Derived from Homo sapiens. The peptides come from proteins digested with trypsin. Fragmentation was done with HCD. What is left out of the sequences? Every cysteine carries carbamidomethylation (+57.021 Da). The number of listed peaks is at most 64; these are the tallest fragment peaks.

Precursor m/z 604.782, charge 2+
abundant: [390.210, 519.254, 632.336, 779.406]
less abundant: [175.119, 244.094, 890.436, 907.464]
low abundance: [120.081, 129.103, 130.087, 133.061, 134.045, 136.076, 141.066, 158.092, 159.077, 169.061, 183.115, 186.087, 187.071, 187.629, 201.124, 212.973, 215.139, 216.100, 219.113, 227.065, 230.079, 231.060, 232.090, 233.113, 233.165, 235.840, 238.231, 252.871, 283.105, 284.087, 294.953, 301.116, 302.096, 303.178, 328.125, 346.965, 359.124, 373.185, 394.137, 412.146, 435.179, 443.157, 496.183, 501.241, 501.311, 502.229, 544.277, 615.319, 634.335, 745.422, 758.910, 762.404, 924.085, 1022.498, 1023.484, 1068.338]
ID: AN[Deamidated]DQFLESQR
Certainty: 95%
Modifications: deamidation on N2
Chemical formula: C50H77N15O20
Share of listed intensity explained: 72%
Residues the ladder does not order: A1-N2
Peaks accounted for:
mz,ion
120.081,F immonium
158.092,y1-NH3
159.077,a2
169.061,b2-H2O
175.119,y1
187.071,b2
216.100,internal-SQ
231.060,internal-N[Deamidated]D
244.094,internal-DQ
284.087,b3-H2O
302.096,b3
303.178,y2
373.185,y3-NH3
390.210,y3
412.146,b4-H2O
501.241,y4-H2O
502.229,y4-NH3
519.254,y4
632.336,y5
779.406,y6
890.436,y7-NH3
907.464,y7
1022.498,y8